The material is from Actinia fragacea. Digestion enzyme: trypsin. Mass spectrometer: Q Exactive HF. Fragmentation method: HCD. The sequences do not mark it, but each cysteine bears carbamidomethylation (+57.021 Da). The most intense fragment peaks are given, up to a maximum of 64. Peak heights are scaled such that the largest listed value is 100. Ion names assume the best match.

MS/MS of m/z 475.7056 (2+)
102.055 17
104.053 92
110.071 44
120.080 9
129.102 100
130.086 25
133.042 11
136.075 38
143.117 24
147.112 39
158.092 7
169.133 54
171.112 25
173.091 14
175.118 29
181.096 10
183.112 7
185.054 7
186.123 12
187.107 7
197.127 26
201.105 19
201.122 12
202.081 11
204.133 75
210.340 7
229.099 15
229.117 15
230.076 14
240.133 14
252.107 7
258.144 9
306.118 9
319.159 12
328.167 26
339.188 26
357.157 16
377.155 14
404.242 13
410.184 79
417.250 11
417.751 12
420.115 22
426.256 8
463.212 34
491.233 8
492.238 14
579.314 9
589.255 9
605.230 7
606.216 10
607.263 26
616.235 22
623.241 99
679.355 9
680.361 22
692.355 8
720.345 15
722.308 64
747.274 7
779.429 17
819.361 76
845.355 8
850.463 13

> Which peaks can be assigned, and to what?
mz,ion
147.112,y_1 +K
204.133,y_2 +G
319.159,y_3 +D
463.212,y_5 +GS
623.241,y_6 +C
722.308,y_7 +V
819.361,y_8 +P
410.184,y_8++
229.099,b_2 +MP
328.167,b_3 +V
747.274,b_7
129.102,y_1-H2O
130.086,y_1-NH3
186.123,y_2-H2O
187.107,y_2-NH3
605.230,y_6-H2O
606.216,y_6-NH3
201.105,a_2
169.133,internal PV-CO
197.127,internal PV
357.157,internal PVC
420.115,internal CGSD
616.235,internal PVCGSD
104.053,imm. M
133.042,imm. C(cam)

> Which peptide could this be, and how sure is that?
MPVCGSDGK
Est. probability: 0.99

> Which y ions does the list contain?
y1, y2, y3, y5, y6, y7 and y8.